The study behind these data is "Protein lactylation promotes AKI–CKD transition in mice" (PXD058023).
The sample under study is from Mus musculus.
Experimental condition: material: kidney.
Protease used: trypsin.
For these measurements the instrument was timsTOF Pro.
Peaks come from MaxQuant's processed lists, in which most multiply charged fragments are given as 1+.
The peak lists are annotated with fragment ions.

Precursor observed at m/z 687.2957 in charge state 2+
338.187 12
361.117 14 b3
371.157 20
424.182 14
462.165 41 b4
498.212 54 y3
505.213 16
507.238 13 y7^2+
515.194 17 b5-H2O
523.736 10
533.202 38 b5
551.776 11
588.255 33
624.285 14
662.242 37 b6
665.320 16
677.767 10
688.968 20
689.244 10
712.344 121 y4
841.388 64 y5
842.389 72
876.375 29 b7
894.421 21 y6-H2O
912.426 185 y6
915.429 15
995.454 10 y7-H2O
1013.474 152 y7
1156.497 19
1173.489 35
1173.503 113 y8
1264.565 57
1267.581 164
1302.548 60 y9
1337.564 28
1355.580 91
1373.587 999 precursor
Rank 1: AEC[Carbamidomethyl]TAEK[hydroxyisobutyryl]C[Carbamidomethyl]YR
Estimated confidence: good
Formula: C55H88N16O21S2
Theoretical neutral mass: 1372.5751 Da
Precursor mass error: +1.2 ppm
Matched intensity: 75%
Protein's organism: Mus musculus
Observed mass: 1372.577 Da
Order not fixed by the main ion series: C8-R10